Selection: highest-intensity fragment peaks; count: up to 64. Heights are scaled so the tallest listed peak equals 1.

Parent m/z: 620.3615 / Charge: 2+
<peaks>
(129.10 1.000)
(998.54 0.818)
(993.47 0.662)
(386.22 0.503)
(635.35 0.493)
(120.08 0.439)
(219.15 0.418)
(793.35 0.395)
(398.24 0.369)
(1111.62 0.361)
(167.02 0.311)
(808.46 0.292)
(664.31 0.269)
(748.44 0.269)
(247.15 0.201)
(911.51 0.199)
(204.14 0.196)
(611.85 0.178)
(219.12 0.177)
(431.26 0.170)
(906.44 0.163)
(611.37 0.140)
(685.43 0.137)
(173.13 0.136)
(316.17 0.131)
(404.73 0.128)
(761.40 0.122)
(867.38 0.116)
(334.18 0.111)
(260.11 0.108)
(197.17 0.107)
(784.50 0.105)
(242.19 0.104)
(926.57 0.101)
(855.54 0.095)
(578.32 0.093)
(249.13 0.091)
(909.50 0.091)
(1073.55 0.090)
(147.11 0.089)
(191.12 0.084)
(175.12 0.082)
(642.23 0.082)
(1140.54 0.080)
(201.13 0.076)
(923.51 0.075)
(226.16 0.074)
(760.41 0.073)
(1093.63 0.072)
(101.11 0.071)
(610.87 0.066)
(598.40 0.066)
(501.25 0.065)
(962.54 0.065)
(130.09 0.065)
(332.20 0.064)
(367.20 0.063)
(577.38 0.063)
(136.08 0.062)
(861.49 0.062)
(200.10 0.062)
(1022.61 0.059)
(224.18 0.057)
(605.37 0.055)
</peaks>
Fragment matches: 101.11 a1, 120.08 imm(F), 129.10 y1-18, 130.09 y1-17, 136.08 imm(Y), 147.11 y1, 204.14 y2, 224.18 b2-18, 242.19 b2, 431.26 y5, 577.38 a5, 605.37 b5, 611.85 prec-17^2, 635.35 y7, 748.44 y8, 911.51 y9, 923.51 b9, 998.54 y10, 1111.62 y11
Rank 1: KLSYIGFGGLGK 0.99
Modified residues: none; Error: +4.9 ppm; Share of listed intensity explained: 41%; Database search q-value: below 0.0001; Protein match: 3-beta hydroxysteroid dehydrogenase (C3Y92_03595, A0A4P6HIW9); Position in protein: 228-239; Measured neutral mass: 1238.708 Da; Stretches of unproven order: G6-F7
Likely co-fragmented peptide: VFSIEYDPNR (2+, m/z 620.31): 175.12 y1, 247.15 b2, 334.18 b3, 386.22 y3, 501.25 y4, 664.31 y5, 793.35 y6, 906.44 y7, 993.47 y8, 1140.54 y9

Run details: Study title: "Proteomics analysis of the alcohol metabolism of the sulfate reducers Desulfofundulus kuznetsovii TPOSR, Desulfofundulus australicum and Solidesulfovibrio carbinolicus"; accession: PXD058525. Mid-exponential cells pelleted, sonicated, reduced (DTT), urea-denatured, acrylamide-alkylated, protein aggregation capture on magnetic beads, on-bead trypsin digestion, C8 cleanup; label-free nLC-MS/MS on Orbitrap Exploris 480. Sample conditions: material: cells; genotype: wild type; treatment: electron donor: ethanol; dose: 20 mM; medium: sulfate basal medium with cobalt and vitamin B12; time: mid-exponential phase. Cleavage enzyme: trypsin. Fragmentation by HCD; spectra measured on Orbitrap Exploris 480.